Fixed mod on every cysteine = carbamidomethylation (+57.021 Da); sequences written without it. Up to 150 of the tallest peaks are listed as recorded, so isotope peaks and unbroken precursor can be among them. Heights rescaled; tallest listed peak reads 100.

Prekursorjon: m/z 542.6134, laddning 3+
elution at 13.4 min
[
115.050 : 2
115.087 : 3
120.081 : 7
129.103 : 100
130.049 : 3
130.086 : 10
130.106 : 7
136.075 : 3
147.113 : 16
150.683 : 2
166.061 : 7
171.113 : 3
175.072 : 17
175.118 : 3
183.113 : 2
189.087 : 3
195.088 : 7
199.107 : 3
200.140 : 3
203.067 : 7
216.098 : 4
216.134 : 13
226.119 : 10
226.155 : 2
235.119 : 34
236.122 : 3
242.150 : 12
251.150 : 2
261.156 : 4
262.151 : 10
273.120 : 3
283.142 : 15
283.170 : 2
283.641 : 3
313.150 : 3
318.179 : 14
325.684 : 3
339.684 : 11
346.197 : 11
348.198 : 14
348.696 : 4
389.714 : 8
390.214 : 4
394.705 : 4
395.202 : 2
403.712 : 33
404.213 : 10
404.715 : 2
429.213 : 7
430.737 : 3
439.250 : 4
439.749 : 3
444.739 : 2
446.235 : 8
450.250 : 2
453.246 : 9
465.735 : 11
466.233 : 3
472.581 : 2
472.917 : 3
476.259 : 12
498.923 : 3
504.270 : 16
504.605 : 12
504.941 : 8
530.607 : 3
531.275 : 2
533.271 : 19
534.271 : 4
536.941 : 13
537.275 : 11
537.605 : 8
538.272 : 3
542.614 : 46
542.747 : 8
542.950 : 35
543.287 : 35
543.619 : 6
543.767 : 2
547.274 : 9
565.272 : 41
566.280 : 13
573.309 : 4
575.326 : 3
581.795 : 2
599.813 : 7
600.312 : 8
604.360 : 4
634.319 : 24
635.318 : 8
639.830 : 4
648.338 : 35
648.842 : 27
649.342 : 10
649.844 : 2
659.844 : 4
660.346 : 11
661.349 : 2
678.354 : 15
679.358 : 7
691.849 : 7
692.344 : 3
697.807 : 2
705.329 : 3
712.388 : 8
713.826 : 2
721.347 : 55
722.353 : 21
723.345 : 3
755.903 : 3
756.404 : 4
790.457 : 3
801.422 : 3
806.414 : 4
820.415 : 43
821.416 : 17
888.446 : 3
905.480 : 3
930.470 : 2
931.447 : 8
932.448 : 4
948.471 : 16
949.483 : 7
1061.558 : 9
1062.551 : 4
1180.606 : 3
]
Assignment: N(+0.98)SKPHIQVSTSQGNK, firm, 98%
PTMs: deamidation on N1; Elemental formula: C67H112N22O25; Neutral mass: 1624.818 Da; Stretches of unproven order: none
Explained peaks: 129.103: y1-H2O, 721.347: y7, 542.614: precursor(3+), 820.415: y8, 565.272: b5, 542.950: precursor(3+) isotope, 648.338: y12(2+), 543.287: precursor(3+) 2nd isotope, 235.119: int. PH, 403.712: b7(2+), 648.842: y12(2+) isotope, 634.319: y6, 722.353: y7 isotope, 533.271: y5, 175.072: a2, 821.416: y8 isotope, 147.113: y1, 504.270: y14(3+), 948.471: y9, 678.354: b6, 283.142: b5(2+), 318.179: y3, 566.280: b5 isotope, 216.134: int. SK, 536.941: precursor-NH3(3+), 504.605: y14(3+) isotope, 476.259: int. PHIQ, 242.150: int. IQ, 537.275: a5, 339.684: b6(2+), 465.735: y9-H2O(2+), 660.346: b6-H2O, 649.342: y12(2+) 2nd isotope, 404.213: b7(2+) isotope, 130.086: y1-NH3, 1061.558: y10, 453.246: b8(2+), 712.388: y13(2+), 446.235: y4, 504.941: y14(3+) 2nd isotope, 635.318: y6 isotope, 931.447: y9-NH3, 600.312: y11(2+) isotope, 203.067: b2, 429.213: y4-NH3, 599.813: y11(2+), 130.106: y1-H2O isotope, 679.358: b6 isotope, 543.619: precursor(3+) 3rd isotope, 806.414: b7, 261.156: y2, 394.705: b7-H2O(2+), 932.448: y9-NH3 isotope, 534.271: y5 isotope, 216.098: int. SQ, 756.404: y14(2+) isotope, 639.830: y12-NH3(2+), 888.446: b8-NH3, 575.326: int. PHIQV, 755.903: y14(2+), 189.087: int. ST, 236.122: int. PH isotope, 1180.606: b11, 313.150: b3-H2O, 283.641: b5(2+) isotope, 905.480: b8, 466.233: y9-H2O(2+) isotope, 273.120: int. SQG, 930.470: y9-H2O, 649.844: y12(2+) 3rd isotope, 404.715: b7(2+) 2nd isotope, 226.155: int. KP, 581.795: b11-H2O(2+), 661.349: b6-H2O isotope, 531.275: y10(2+), 444.739: b8-NH3(2+), 395.202: b7-NH3(2+), 251.150: int. HI

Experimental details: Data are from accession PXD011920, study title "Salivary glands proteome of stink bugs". Conditions of this sample: material: salivary glands (mature females); extract: soluble protein, trypsin digest. The peptides come from proteins digested with trypsin. MS/MS acquired on Q Exactive Plus.